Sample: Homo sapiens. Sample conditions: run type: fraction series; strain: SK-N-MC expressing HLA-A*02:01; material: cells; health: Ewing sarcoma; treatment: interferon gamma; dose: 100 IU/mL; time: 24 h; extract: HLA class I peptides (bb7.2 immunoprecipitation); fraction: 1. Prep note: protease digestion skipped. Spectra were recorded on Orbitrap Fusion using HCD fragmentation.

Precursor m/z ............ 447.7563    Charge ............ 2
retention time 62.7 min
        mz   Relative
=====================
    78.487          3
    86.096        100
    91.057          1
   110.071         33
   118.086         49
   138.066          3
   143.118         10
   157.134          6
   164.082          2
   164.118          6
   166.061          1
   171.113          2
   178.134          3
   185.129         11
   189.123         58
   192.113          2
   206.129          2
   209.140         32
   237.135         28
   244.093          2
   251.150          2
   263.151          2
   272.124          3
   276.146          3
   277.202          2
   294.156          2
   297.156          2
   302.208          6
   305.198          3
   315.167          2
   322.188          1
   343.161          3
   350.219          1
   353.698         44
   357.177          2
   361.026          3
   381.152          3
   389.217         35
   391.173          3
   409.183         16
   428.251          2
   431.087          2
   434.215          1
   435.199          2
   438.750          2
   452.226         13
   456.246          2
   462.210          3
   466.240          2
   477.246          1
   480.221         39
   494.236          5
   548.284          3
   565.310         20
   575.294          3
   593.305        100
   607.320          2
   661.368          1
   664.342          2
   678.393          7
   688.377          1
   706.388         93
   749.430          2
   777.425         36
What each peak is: 86.10 (imm. L/I), 110.07 (imm. H), 118.09 (y1), 157.13 (int. AI-28), 171.11 (y2-18), 185.13 (int. AI), 189.12 (y2), 209.14 (a2), 237.14 (b2), 244.09 (int. GDA), 272.12 (int. VGD), 276.15 (b3-18), 294.16 (b3), 297.16 (b6^2+), 302.21 (y3), 343.16 (int. VGDA), 353.70 (b7^2+), 357.18 (int. GDAI), 389.22 (b8^2+), 391.17 (b4-18), 409.18 (b4), 438.75 (precursor-18^2+), 452.23 (a5), 462.21 (b5-18), 480.22 (b5), 565.31 (a6), 575.29 (b6-18), 593.31 (b6), 678.39 (a7), 688.38 (b7-18), 706.39 (b7), 749.43 (a8), 777.43 (b8)
Hits:
- HVGDAILAV	99%
PTMs: none
Chemical formula: C40H67N11O12
Monoisotopic mass: 893.4971 Da
Matched intensity: 91%
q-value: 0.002